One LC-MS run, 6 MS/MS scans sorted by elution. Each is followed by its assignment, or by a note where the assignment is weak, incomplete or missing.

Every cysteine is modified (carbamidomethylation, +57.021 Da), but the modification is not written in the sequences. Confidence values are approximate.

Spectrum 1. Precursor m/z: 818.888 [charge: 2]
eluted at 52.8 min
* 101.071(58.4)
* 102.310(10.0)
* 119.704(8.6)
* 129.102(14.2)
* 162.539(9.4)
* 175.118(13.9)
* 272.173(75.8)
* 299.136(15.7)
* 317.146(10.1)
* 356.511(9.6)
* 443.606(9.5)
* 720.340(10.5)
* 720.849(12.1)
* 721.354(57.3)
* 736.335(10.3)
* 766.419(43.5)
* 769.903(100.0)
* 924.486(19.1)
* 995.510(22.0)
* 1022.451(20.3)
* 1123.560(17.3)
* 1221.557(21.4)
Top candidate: TSQVGAASAPAKES[+79.9663]PR
Confidence: probable, 90%
Runners-up: -
Protein match: Treacle protein (TCOF1, Q13428)
Annotated peaks: 101.071 is Imm-Q, 175.118 is y(1), 272.173 is y(2), 299.136 is b(3)-18, 317.146 is b(3), 766.419 is y(7)-98, 769.903 is precursor-98^2, 924.486 is y(9)-98, 995.510 is y(10)-98, 1022.451 is y(9), 1221.557 is y(12)

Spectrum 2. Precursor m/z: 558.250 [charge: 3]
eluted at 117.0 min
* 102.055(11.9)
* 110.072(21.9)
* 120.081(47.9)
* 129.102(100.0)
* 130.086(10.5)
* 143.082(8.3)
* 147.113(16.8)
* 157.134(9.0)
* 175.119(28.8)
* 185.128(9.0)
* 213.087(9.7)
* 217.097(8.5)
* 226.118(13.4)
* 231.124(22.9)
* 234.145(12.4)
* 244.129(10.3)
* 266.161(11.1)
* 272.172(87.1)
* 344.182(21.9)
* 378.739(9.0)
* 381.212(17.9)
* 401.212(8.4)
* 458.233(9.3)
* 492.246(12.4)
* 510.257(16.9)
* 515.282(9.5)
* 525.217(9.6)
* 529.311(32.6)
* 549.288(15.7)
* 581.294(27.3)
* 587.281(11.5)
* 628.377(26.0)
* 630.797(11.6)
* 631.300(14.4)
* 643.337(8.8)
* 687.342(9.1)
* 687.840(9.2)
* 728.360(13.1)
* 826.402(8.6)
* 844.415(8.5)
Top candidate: KHPDSS[+79.9663]VNFAEFSK
Confidence: uncertain, 55%
Runners-up: KHPDS[+79.9663]SVNFAEFSK [uncertain, 45%]
The site of the modification is ambiguous.
Protein match: High mobility group protein B2 (HMGB2, P26583)
Annotated peaks (best match): 102.055 is Imm-E, 110.072 is Imm-H, 120.081 is Imm-F, 129.102 is y(1)-18, 130.086 is y(1)-17, 147.113 is y(1), 234.145 is y(2), 266.161 is b(2), 381.212 is y(3), 492.246 is y(4)-18, 510.257 is y(4), 581.294 is y(5), 728.360 is y(6)

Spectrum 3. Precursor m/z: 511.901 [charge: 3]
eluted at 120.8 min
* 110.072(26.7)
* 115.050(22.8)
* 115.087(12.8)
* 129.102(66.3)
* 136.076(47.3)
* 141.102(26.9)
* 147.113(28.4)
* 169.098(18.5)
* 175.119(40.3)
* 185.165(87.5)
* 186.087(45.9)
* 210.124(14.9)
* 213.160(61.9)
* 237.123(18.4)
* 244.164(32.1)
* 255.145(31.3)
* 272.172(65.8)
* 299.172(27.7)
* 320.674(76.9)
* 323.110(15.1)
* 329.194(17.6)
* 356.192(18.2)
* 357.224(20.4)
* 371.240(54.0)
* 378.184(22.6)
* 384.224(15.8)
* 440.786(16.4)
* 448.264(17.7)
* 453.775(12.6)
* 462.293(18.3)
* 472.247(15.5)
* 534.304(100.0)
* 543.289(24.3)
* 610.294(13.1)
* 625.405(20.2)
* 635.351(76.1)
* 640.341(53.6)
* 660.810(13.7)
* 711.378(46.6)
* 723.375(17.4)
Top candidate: KHS[+79.9663]LS[+79.9663]SVTYVPR
Confidence: outside chance, 35%
Runners-up: KHS[+79.9663]LSS[+79.9663]VTYVPR [outside chance, 30%]; KHSLS[+79.9663]S[+79.9663]VTYVPR [outside chance, 30%]
The site of the modification is ambiguous.
Protein match: Cysteinyl leukotriene receptor 1 (CYSLTR1, Q9Y271)
Annotated peaks (best match): 110.072 is Imm-H, 136.076 is Imm-Y, 175.119 is y(1), 255.145 is y(2)-17, 272.172 is y(2), 371.240 is y(3), 448.264 is b(4)-98, 534.304 is y(4), 635.351 is y(5)

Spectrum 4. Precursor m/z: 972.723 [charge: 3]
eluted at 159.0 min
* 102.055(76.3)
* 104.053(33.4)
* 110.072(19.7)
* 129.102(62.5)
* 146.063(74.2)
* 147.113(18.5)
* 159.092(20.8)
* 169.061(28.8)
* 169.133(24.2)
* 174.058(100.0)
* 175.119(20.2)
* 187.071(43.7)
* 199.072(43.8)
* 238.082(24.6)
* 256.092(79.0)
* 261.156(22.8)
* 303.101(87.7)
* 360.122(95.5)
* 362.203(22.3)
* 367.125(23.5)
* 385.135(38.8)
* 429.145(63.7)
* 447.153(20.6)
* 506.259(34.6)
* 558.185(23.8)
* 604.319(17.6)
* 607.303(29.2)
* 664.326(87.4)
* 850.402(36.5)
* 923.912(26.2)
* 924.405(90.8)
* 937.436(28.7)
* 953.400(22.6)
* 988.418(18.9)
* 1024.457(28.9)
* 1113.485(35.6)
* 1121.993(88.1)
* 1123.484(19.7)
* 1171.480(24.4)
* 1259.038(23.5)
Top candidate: [+42.0106]-MEGSEPVAAHQGEEAS[+79.9663]CSSWGTGSTNK
Confidence: probable, 90%
Runners-up: [+42.0106]-MEGSEPVAAHQGEEASCS[+79.9663]SWGTGSTNK [outside chance, 10%]
The site of the modification is ambiguous.
Protein match: Ubiquitin-like modifier-activating enzyme 6 (UBA6, A0AVT1)
Annotated peaks (best match): 102.055 is Imm-E, 104.053 is Imm-M, 110.072 is Imm-H, 129.102 is y(1)-18, 146.063 is a(1), 147.113 is y(1), 159.092 is Imm-W, 169.061 is internal EG-18, 174.058 is b(1), 187.071 is internal EG, 261.156 is y(2), 303.101 is b(2), 360.122 is b(3), 362.203 is y(3), 429.145 is b(4)-18, 447.153 is b(4), 506.259 is y(5), 558.185 is b(5)-18, 604.319 is internal PVAAHQ, 607.303 is y(6), 664.326 is y(7), 850.402 is y(8), 937.436 is y(9), 988.418 is y(19)-98^2, 1121.993 is y(22)-98^2

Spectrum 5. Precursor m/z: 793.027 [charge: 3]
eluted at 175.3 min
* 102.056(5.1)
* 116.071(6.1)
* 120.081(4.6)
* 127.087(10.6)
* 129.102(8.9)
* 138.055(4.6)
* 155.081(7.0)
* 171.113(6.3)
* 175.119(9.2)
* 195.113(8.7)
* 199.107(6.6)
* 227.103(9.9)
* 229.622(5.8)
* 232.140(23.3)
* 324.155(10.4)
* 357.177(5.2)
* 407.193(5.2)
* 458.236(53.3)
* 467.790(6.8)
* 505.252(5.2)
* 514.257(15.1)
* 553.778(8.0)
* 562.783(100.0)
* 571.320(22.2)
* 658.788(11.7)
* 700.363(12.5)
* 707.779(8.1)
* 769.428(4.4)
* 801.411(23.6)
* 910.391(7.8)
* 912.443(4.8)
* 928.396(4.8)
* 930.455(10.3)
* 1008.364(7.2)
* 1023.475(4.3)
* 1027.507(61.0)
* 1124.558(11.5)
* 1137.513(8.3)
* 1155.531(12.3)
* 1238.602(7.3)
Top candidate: LGADGAGS[+79.9663]TESLGGPPETELPEGR
Confidence: uncertain, 45%
Runners-up: LGADGAGSTES[+79.9663]LGGPPETELPEGR [outside chance, 25%]; LGADGAGST[+79.9663]ESLGGPPETELPEGR [outside chance, 25%]
The site of the modification is ambiguous.
Protein match: Coiled-coil domain-containing protein 88B (CCDC88B, A6NC98)
Annotated peaks (best match): 102.056 is Imm-E, 127.087 is internal GP-28, 155.081 is internal GP, 171.113 is b(2), 175.119 is y(1), 195.113 is internal PP, 199.107 is internal PE-28, 227.103 is internal PE, 229.622 is y(4)^2, 232.140 is y(2), 324.155 is internal PPE, 357.177 is b(4), 458.236 is y(4), 505.252 is y(9)-18^2, 514.257 is y(9)^2, 553.778 is y(10)-18^2, 562.783 is y(10)^2, 571.320 is y(5), 700.363 is y(6), 801.411 is y(7), 912.443 is y(8)-18, 928.396 is b(11)-98, 930.455 is y(8), 1008.364 is b(11)-18, 1027.507 is y(9), 1124.558 is y(10), 1155.531 is b(14)-98, 1238.602 is y(12)

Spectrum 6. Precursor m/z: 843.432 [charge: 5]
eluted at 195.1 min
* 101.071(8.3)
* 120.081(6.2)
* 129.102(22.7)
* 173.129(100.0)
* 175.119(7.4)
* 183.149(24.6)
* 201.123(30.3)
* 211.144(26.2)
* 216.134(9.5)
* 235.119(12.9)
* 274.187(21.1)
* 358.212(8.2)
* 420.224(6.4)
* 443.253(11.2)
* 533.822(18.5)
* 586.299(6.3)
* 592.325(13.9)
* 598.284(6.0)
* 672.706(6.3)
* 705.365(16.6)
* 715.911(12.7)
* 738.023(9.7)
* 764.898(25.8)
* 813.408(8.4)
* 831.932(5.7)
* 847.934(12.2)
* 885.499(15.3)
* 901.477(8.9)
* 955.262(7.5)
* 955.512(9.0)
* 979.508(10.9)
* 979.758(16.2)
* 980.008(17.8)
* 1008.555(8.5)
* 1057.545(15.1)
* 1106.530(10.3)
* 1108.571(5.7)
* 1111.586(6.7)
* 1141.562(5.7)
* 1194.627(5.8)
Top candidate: TVPLFPHPPVPSLSTSESKPPPQPS[+79.9663]PPTS[+79.9663]PVRTPLEVR
Confidence: uncertain, 50%
Runners-up: TVPLFPHPPVPSLSTSESKPPPQPS[+79.9663]PPT[+79.9663]SPVRTPLEVR [outside chance, 5%]
The site of the modification is ambiguous.
Annotated peaks (best match): 101.071 is Imm-Q, 120.081 is Imm-F, 173.129 is a(2), 175.119 is y(1), 183.149 is internal PL-28, 201.123 is b(2), 211.144 is internal PL, 216.134 is internal SK, 235.119 is internal PH, 274.187 is y(2), 358.212 is internal PLF, 420.224 is internal PPPQ, 533.822 is y(9)^2, 592.325 is internal PLFPH, 598.284 is y(15)^3, 715.911 is y(13)-98^2, 738.023 is y(19)^3, 764.898 is y(13)^2, 847.934 is y(15)-98^2, 1057.545 is y(19)-98^2, 1106.530 is y(19)^2

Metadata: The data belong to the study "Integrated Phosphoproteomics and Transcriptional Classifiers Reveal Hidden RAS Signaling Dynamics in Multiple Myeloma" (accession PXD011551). The sample material stems from Homo sapiens. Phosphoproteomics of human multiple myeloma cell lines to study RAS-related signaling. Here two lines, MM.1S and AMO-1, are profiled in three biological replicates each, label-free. The sample: health: multiple myeloma; strain: MM.1S; extract: phosphopeptide enrichment (Fe3+-IMAC). Enzyme used for proteolysis: trypsin. Peptides were fragmented with HCD and the spectra were recorded on Q Exactive Plus.